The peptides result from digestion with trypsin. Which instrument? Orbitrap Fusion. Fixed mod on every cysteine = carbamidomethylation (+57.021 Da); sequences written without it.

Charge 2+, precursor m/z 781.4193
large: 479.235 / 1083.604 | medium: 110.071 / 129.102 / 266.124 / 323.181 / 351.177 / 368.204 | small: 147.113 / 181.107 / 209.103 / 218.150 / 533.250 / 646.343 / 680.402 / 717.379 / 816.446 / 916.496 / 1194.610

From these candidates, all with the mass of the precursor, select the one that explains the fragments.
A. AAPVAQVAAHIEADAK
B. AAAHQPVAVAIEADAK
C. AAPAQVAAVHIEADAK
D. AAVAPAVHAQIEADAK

Pick B, AAAHQPVAVAIEADAK.

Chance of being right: 99%
Interpreted peaks:
  147.11 y1
  218.15 y2
  646.34 y6
  717.38 y7
  816.45 y8
  1083.60 y11
  351.18 b4
  479.24 b5
  916.50 b10
  129.10 y1-H2O
  323.18 a4
  181.11 int. AH-CO
  209.10 int. AH
  266.12 int. HQ
  110.07 immonium H